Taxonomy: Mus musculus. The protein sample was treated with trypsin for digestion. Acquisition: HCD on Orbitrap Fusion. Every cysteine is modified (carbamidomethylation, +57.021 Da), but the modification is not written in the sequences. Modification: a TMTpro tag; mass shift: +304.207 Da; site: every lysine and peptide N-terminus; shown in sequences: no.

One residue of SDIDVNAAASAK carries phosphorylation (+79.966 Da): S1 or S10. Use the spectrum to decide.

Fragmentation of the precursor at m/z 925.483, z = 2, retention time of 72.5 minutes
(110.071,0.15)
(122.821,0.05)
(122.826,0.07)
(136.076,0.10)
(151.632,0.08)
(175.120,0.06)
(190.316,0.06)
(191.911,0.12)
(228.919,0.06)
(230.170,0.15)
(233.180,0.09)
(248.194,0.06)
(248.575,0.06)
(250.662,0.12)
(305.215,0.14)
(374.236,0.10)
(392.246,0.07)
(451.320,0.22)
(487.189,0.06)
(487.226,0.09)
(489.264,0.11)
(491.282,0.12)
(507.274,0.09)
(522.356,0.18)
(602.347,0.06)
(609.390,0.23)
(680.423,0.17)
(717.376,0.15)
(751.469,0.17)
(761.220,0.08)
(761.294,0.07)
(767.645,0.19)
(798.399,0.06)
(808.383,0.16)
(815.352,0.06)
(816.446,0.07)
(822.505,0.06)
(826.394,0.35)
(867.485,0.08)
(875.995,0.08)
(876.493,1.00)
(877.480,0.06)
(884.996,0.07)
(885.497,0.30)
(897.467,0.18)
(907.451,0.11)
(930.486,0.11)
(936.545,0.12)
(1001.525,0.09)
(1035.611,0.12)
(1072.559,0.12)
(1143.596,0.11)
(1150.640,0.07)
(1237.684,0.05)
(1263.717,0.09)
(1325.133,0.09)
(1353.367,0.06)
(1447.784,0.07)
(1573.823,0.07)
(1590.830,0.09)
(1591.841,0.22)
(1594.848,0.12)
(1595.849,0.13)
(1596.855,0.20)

Localization to S1 is in line with y_3 at 609.390, y_4 at 680.423 and y_5 at 751.469; localization to S10 is not. Site = S1; peptide = S(ph)DIDVNAAASAK.

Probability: 99%
Fragment annotation: 305.22: intact tag | 451.32: y_1 | 489.26: b_2-H3PO4 | 522.36: y_2 | 602.35: b_3-H3PO4 | 609.39: y_3 | 680.42: y_4 | 717.38: b_4-H3PO4 | 751.47: y_5 | 815.35: b_4 | 816.45: b_5-H3PO4 | 822.51: y_6 | 876.49: prec-H3PO4^2+ | 930.49: b_6-H3PO4 | 936.55: y_7 | 1001.53: b_7-H3PO4 | 1035.61: y_8 | 1072.56: b_8-H3PO4 | 1143.60: b_9-H3PO4 | 1150.64: y_9 | 1263.72: y_10